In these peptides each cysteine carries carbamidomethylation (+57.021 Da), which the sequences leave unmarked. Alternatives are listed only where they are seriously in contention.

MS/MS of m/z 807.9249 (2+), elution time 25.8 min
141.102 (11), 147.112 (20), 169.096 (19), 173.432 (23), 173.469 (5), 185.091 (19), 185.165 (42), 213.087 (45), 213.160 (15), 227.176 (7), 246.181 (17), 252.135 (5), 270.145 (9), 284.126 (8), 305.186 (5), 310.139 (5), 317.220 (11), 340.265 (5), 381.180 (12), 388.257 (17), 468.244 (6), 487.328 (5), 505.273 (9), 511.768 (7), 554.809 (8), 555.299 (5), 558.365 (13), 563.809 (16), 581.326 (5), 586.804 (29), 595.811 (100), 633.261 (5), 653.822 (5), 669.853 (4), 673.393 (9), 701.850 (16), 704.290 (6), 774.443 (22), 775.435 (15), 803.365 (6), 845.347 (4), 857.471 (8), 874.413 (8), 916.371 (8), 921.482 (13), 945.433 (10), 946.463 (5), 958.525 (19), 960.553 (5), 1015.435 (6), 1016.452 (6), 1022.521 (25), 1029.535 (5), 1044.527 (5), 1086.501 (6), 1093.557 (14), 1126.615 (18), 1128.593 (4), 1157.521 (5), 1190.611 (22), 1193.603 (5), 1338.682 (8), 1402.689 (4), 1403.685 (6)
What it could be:
1. IVPDPATM[Oxidation]TDAVAAVK - 0.99
Error: +1.1 ppm | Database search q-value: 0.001 | Protein's organism: Fusobacterium nucleatum | Neutral mass: 1613.835 Da | Residues whose order the peaks leave open: I1-V2, P3-D4
Peaks accounted for:
  147.112 y1
  246.181 y2
  317.220 y3
  388.257 y4
  487.328 y5
  558.365 y6
  673.393 y7
  774.443 y8
  921.482 y9
  1022.521 y10
  511.768 y10++
  1093.557 y11
  1190.611 y12
  595.811 y12++
  1402.689 y14
  701.850 y14++
  213.160 b2
  857.471 y9-CH4SO
  958.525 y10-CH4SO
  1126.615 y12-CH4SO
  563.809 y12-CH4SO++
  586.804 y12-H2O++
  669.853 y14-CH4SO++
  185.165 a2
  141.102 internal PA-CO
  169.096 internal PA
  185.091 internal PD-CO
  213.087 internal PD
  252.135 internal PAT-H2O
  270.145 internal PAT
  284.126 internal DPA
  310.139 internal PDP
  381.180 internal PDPA
  633.261 internal PATM[Oxidation]TD
  1403.685 y14 iso1

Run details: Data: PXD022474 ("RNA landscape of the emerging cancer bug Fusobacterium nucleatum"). The sample derives from Fusobacterium nucleatum subsp. nucleatum ATCC 23726. The sample: strain: ATCC 23726. Proteins were cut into peptides with trypsin. Precursors were fragmented using HCD; instrument: Orbitrap Fusion.